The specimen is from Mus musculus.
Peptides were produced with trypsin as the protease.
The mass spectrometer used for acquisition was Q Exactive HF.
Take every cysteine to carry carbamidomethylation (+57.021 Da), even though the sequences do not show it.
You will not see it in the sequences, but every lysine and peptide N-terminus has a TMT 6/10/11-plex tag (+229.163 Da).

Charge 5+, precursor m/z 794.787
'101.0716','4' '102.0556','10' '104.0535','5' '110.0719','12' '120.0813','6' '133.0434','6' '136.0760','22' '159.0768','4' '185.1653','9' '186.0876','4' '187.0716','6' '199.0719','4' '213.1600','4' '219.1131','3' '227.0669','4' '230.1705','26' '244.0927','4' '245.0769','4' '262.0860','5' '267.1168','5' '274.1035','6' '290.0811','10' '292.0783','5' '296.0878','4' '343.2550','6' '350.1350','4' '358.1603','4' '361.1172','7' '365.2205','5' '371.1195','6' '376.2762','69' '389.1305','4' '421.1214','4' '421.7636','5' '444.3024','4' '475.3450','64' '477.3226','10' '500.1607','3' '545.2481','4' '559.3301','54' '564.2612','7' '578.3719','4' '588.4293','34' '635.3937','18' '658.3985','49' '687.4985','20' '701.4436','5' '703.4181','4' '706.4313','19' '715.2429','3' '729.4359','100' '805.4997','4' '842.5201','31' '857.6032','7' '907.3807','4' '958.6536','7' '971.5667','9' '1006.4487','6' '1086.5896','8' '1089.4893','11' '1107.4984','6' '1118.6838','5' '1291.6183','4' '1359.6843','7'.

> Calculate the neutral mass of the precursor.
3968.899 Da; that is (m/z − 1.00728) times 5.

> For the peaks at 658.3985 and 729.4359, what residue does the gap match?
Between the peaks lies a gap of 71.0374, matching alanine (A), for which the residue mass is 71.0371.

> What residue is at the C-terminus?
It is lysine (K).

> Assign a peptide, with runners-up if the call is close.
LTDVAIEDSGEYMCEAQNEAGSDHCTGIVIVK 0.99

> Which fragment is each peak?
729.4359 b5; 376.2762 y1; 475.3450 y2; 559.3301 b3; 658.3985 b4; 588.4293 y3; 842.5201 b6; 230.1705 whole tag; 136.0760 immonium Y; 687.4985 y4; 110.0719 immonium H; 102.0556 immonium E; 290.0811 int(CE); 971.5667 b7; 185.1653 int(IV-28); 1086.5896 b8; 857.6032 y6; 361.1172 int(CEA); 1359.6843 b11; 958.6536 y7; 187.0716 int(GE); 133.0434 immonium C(cam); 343.2550 b1; 274.1035 int(SGE); 1118.6838 y8; 701.4436 a5; 292.0783 int(MC); 262.0860 int(CT); 104.0535 immonium M; 444.3024 b2; 101.0716 immonium Q; 213.1600 int(IV); 227.0669 int(ED-18); 350.1350 int(GEY); 358.1603 int(IED); 245.0769 int(ED); 244.0927 int(NE); 421.1214 int(MCE); 389.1305 int(EDSG); 159.0768 int(TG); 500.1607 int(SDHC)

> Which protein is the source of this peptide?
Titin (Ttn, A2ASS6), residues 5247 to 5278.

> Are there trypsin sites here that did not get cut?
No, none.

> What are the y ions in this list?
y1, y2, y3, y4, y6, y7 and y8.

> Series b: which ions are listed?
b1, b2, b3, b4, b5, b6, b7, b8 and b11.